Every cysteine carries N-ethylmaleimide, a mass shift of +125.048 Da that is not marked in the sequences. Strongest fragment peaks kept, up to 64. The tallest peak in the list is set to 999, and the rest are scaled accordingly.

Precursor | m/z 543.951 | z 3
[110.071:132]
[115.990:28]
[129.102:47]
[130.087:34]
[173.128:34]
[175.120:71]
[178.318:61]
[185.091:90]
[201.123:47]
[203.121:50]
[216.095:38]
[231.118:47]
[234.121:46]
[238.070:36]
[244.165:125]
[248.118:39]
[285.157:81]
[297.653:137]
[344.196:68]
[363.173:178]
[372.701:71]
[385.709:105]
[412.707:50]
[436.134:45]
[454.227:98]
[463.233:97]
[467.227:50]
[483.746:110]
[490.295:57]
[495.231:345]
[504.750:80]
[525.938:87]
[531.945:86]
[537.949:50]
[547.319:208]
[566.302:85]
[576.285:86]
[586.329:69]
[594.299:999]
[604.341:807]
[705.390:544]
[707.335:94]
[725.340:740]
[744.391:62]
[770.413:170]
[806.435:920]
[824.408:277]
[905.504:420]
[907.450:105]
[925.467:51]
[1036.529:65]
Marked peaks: y1 (175.120) | y4 (490.295) | y5 (547.319) | y6 (604.341) | y7 (705.390) | y8 (806.435) | y9 (905.504) | b5 (495.231) | b5^2 (248.118) | b6 (594.299) | b6^2 (297.653) | b7 (725.340) | b7^2 (363.173) | b8 (824.408) | b8^2 (412.707) | b9^2 (463.233) | y6-H2O (586.329) | y7-H2O^2 (344.196) | b6-H2O (576.285) | b7-H2O (707.335) | b9-H2O (907.450) | b9-H2O^2 (454.227) | b10-H2O^2 (504.750) | a6 (566.302) | precursor-H2O^3 (537.949) | int. VT-CO (173.128) | int. VT (201.123) | int. VM-CO (203.121) | int. VM (231.118) | H immonium (110.071)
Candidate: HTGAQVMVTTGGTTLR
Confidence: 99%
Runners-up: -
Modified residues: none
Theoretical neutral mass: 1628.8304 Da
Observed mass: 1628.831 Da

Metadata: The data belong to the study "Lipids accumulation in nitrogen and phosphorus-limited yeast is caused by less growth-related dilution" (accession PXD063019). The study's record names Yarrowia lipolytica and Rhodotorula toruloides. Sample details: strain: IFO0880; material: cells; method: label-free data-dependent acquisition, Orbitrap Fusion Lumos. Enzyme used for proteolysis: trypsin. Fragmentation by HCD.